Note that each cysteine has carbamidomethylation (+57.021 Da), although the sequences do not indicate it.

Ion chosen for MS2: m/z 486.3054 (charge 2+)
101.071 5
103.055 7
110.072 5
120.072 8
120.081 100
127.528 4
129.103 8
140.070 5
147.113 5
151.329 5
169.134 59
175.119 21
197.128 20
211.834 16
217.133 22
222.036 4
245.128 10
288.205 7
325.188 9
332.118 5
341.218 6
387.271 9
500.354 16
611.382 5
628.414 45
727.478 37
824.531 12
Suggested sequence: FPVQLVIR [firm]
PTMs: none | Formula: C47H78N12O10 | Theoretical neutral mass: 970.5964 Da | Mass error: -0.1 ppm | Explained intensity: 84% | Bond coverage: 7 of 7 | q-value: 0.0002 | Protein: sulfate adenylyltransferase (cysN1, Q0K7F0) | Order taken from the database: none
Explained peaks: 175.12 y1 +R; 288.21 y2 +I; 387.27 y3 +V; 500.35 y4 +L; 628.41 y5 +Q; 727.48 y6 +V; 824.53 y7 +P; 245.13 b2 +FP; 611.38 y5-NH3; 217.13 a2; 169.13 int. PV-CO; 197.13 int. PV; 325.19 int. PVQ; 341.22 int. VQL; 101.07 imm. Q; 120.08 imm. F

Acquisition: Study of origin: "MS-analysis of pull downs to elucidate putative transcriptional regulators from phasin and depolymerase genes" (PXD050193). Sample species: Cupriavidus necator H16. Conditions of this sample: strain: Re2058/pCB113 (derived from H16); material: promoter pull-down eluate from crude protein extract; medium: mineral salts medium with canola oil and urea; treatment: promoter DNA pull-down. Cleaved with trypsin. The instrument was Q Exactive HF. Fragments with a clear isotope pattern were recalculated as singly charged ions.